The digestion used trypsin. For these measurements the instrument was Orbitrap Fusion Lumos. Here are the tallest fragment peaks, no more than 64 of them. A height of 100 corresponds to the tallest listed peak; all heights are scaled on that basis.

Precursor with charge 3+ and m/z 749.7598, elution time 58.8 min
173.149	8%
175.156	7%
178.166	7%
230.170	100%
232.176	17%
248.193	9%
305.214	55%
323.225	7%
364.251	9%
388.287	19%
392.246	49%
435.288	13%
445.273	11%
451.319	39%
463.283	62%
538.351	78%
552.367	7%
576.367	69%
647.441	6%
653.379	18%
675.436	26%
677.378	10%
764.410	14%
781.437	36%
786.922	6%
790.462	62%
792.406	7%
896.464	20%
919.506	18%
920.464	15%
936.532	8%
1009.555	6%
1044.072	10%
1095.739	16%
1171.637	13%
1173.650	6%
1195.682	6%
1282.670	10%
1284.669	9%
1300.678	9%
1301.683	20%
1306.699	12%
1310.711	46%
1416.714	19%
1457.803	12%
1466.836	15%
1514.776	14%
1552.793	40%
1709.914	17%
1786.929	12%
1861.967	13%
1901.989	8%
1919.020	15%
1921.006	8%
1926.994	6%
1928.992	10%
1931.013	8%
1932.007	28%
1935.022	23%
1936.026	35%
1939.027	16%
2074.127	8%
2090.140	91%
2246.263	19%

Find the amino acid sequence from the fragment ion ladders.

The precursor appears at m/z 749.7598 with charge 3+; its neutral mass is 2246.258 Da.

Start at 19.018 (water plus a proton) and follow the y series from the C-terminus:
y1 451.319: +432.301 = K(+304.21)
y2 538.351: +87.032 = S
y3 653.379: +115.028 = D
y4 781.437: +128.058 = Q
y5 896.464: +115.027 = D
y7 1457.803: +561.339 = a gap (could be E + K(+304.21), in either order)
Remaining mass between the last y ion and MH+: 789.46 = an unresolved gap

b ladder, starting at 1.007 for a proton, read from the N-terminus:
b1 392.246: +391.239 = S with the terminal +304.21
b2 463.283: +71.037 = A
b3 576.367: +113.084 = L/I
b4 675.436: +99.069 = V
b5 790.462: +115.026 = D
b6 919.506: +129.044 = E
b8 1466.836: +547.330 = a gap (could be D + K(+304.21), in either order)
b10 1709.914: +243.078 = a gap (could be D + Q, or E + N, in either order)
(MH+ - H2O) less the final b ion: 519.34 = a gap (could be K(+304.21) + S, in either order)

The complement of y 896.464 lies 432.30 from b 919.506: K(+304.21)

The assignment is [TMTpro]-SALVDEK[TMTpro]DQDSK[TMTpro], and calculation gives its mass as 2246.258 Da. The steps do not tell L from I, so the letters chosen there are not shown by the ladders.

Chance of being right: 0.99
Peak identities: 305.21 (intact tag), 364.25 (a1+), 392.25 (b1+), 435.29 (a2+), 445.27 (b2-H2O+), 451.32 (y1+), 463.28 (b2+), 538.35 (y2+), 576.37 (b3+), 647.44 (a4+), 653.38 (y3+), 675.44 (b4+), 677.38 (DEK[TMTpro] internal), 764.41 (y4-NH3+), 781.44 (y4+), 786.92 (y8++), 790.46 (b5+), 792.41 (DEK[TMTpro]D internal), 896.46 (y5+), 919.51 (b6+), 1457.80 (y7+), 1466.84 (b8+), 1709.91 (b10+)